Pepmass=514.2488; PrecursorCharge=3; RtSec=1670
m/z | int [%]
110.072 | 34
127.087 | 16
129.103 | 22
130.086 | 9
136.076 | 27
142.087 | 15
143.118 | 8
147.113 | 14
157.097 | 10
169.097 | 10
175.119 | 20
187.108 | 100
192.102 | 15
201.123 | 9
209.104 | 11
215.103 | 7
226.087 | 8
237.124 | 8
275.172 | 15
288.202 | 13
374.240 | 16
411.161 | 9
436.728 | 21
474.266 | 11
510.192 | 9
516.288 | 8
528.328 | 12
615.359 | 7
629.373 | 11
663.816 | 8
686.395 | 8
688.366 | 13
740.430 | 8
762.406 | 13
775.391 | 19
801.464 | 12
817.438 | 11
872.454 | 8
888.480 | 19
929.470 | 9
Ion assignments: 187.108 [a2], 110.072 [imm H], 129.103 [y1-H2O], 888.480 [y9], 374.240 [y4], 275.172 [y3], 147.113 [y1], 817.438 [y8], 209.104 [int AH], 201.123 [y2-NH3], 130.086 [y1-NH3], 663.816 [y13++], 215.103 [b2]
Interpretation: DVDDAHATLNDVGAK
Reliability: probable, 90%
PTMs: none
Chemical formula: C63H101N19O26
Calculated mass: 1539.7165 Da
Error: +5.2 ppm
Share of listed intensity explained: 46%
Cleavages seen: 6 of 14
Observed mass: 1539.725 Da
Probably co-isolated: VGPSDVEAVR/2 at m/z 514.77, with 157.097 [b2], 175.119 [y1], 474.266 [y4], 688.366 [y6], 775.391 [y7], 929.470 [y9]

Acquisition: Species: Streptomyces peucetius subsp. caesius. The industrial Streptomyces peucetius strain G001 was engineered with aclarubicin and rhodomycin pathway genes and a dnrS deletion to produce N,N-dimethylated anthracyclines. Label-free quantitative proteomics of the engineered strain MAG304, grown in E1 medium and harvested after 2, 3 or 4 days, was used to check whether the P450 DoxA is abundant enough. Proteins were digested with trypsin. Instrument and fragmentation method: Q Exactive HF, HCD.